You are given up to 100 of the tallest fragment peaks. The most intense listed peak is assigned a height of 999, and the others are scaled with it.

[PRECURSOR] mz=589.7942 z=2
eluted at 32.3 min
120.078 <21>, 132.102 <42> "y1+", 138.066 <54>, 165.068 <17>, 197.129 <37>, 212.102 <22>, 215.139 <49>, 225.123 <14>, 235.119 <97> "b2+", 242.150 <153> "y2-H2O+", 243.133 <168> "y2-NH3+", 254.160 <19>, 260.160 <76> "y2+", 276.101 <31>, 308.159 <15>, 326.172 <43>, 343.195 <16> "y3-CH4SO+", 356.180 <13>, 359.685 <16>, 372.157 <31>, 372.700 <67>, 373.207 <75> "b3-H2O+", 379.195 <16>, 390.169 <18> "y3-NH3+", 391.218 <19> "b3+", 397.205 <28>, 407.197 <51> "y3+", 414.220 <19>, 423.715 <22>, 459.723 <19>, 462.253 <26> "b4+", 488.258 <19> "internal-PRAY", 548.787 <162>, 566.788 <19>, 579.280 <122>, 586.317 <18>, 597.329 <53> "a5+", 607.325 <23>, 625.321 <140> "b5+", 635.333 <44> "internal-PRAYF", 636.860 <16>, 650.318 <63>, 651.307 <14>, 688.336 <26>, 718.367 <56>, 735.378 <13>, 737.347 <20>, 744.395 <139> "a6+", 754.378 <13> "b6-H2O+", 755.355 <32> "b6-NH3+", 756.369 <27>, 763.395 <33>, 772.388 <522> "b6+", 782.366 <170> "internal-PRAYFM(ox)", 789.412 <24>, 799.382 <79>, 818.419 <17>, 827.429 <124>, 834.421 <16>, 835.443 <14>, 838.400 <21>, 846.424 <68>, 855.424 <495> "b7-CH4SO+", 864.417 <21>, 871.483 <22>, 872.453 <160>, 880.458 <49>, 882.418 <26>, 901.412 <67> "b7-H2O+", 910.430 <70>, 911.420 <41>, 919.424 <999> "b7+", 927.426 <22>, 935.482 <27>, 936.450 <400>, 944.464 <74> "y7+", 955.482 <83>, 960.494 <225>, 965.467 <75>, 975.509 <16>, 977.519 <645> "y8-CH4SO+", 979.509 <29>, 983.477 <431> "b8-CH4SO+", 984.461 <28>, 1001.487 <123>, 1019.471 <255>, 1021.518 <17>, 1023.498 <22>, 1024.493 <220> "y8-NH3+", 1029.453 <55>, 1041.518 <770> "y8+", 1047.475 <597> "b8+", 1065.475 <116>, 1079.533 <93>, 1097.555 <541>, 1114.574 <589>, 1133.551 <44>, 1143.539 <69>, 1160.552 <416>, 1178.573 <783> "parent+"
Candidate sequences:
- HPRAYFM(ox)QL: secure
Bonds covered: 8 of 8; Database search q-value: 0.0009; Protein: DNA-directed RNA polymerase III subunit RPC10 (POLR3K, Q9Y2Y1); Position in protein: 74-82; Organism: Homo sapiens

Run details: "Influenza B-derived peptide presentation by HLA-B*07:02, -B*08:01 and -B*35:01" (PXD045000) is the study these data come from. The sample is from Homo sapiens. Recorded for this sample: strain: C1R.B*07:02; material: B-lymphoblastoid cells; genotype: transfected with HLA-B*07:02; treatment: uninfected; extract: HLA class I peptides immunopurified with W6/32 antibody; fraction: pool 4. A protease was not used on the sample before the peptides were measured. Acquisition was done on Q Exactive.